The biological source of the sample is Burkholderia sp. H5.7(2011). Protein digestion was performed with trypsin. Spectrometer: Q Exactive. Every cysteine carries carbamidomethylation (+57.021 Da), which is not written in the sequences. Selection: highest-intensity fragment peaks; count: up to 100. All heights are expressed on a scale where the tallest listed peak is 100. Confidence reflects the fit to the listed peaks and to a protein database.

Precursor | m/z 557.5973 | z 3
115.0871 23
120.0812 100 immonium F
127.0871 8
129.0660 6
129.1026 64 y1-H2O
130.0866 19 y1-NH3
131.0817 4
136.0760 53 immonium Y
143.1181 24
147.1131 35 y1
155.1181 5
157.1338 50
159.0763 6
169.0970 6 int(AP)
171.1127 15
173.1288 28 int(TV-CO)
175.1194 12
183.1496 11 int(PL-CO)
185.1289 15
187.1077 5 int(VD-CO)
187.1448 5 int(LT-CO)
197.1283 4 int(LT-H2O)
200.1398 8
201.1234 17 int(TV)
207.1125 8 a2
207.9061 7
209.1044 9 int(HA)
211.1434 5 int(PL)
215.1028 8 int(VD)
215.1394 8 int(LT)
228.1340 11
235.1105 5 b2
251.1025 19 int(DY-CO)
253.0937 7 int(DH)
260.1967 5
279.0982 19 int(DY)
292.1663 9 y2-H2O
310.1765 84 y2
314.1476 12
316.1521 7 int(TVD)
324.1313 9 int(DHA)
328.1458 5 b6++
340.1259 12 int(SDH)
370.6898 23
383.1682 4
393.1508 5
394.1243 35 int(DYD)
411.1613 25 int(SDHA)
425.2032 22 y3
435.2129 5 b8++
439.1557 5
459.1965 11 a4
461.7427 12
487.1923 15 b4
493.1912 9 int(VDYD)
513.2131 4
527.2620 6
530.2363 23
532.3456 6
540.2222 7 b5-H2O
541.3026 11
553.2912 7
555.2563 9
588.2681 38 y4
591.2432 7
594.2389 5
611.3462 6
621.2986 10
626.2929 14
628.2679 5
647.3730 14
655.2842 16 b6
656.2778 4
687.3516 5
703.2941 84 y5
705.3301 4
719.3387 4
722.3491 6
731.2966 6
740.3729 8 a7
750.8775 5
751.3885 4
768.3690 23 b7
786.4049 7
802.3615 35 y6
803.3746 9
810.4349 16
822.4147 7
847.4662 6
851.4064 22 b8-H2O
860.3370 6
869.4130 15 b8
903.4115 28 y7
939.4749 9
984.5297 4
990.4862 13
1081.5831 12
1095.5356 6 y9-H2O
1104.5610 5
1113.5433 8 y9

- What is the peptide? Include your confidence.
  FSDHAPLTVDYDYK (secure)

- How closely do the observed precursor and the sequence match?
  The computed m/z is 557.5947; the error is therefore +4.6 ppm.

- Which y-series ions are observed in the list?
  y1, y2, y3, y4, y5, y6, y7 and y9.

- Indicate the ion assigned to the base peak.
  That's immonium F at m/z 120.0812, in other words the immonium ion of phenylalanine.

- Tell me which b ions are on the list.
  b2, b4, b6, b7 and b8.